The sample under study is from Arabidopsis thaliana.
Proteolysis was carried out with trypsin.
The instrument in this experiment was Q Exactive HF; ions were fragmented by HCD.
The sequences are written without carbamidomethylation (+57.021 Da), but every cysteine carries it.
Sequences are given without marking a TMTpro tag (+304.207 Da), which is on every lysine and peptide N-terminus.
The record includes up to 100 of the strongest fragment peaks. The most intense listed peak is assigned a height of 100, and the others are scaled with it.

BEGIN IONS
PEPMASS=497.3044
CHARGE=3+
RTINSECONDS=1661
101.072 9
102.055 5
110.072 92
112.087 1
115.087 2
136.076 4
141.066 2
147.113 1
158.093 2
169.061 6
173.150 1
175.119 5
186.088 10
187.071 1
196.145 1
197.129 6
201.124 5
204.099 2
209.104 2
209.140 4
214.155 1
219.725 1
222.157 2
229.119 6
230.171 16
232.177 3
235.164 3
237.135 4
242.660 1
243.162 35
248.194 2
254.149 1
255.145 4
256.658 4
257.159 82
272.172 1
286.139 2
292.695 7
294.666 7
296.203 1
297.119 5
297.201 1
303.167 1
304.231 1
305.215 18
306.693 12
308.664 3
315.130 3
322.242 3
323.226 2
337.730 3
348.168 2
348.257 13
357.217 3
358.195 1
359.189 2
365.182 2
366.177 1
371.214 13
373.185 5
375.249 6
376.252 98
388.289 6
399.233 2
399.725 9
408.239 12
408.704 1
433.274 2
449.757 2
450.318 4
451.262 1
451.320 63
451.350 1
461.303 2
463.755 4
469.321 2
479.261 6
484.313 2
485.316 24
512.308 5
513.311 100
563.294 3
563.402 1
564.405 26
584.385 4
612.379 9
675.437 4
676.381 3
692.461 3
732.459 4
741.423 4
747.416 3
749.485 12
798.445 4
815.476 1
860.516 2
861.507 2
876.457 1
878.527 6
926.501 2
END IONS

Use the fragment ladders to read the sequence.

Taking the precursor at m/z 497.3044 with its charge of 3+, we get a neutral mass of 1488.891 Da.

y ions in order from the C-terminus, measured from water plus a proton (19.018):
y1 451.320: +432.302 = K(+304.21)
y2 564.405: +113.085 = L/I
y3 692.461: +128.056 = Q
y4 749.485: +57.024 = G
y5 878.527: +129.042 = E
From the final y ion to the whole peptide (MH+): 611.37 = a gap, left open

b series, N-terminal end first, starting from the mass of a proton (1.007):
b1 376.252: +375.245 = A with the terminal +304.21
b2 513.311: +137.059 = H
b3 612.379: +99.068 = V
b4 741.423: +129.044 = E
b5 798.445: +57.022 = G
b6 926.501: +128.056 = Q
MH+ less water exceeds the last b ion by 545.39, corresponding to a gap that could be K(+304.21) + L/I

Calculated mass 1488.891 Da; matched peptide AHVEGQLK. These steps cannot tell L from I.

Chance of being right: 99%
Peaks accounted for: 451.320 (y1), 564.405 (y2), 692.461 (y3), 749.485 (y4), 375.249 (y4^2), 878.527 (y5), 376.252 (b1), 513.311 (b2), 257.159 (b2^2), 612.379 (b3), 306.693 (b3^2), 741.423 (b4), 371.214 (b4^2), 798.445 (b5), 399.725 (b5^2), 926.501 (b6), 463.755 (b6^2), 675.437 (y3-NH3), 732.459 (y4-NH3), 860.516 (y5-H2O), 861.507 (y5-NH3), 348.257 (a1), 485.316 (a2), 584.385 (a3), 158.093 (internal GQ-CO), 169.061 (internal EG-H2O), 186.088 (internal GQ), 187.071 (internal EG), 201.124 (internal VE-CO), 209.140 (internal HV-CO), 229.119 (internal VE), 237.135 (internal HV), 286.139 (internal VEG), 297.119 (internal EGQ-H2O), 315.130 (internal EGQ), 348.168 (internal HVE-H2O), 366.177 (internal HVE), 101.072 (immonium Q), 102.055 (immonium E), 110.072 (immonium H), 305.215 (whole tag)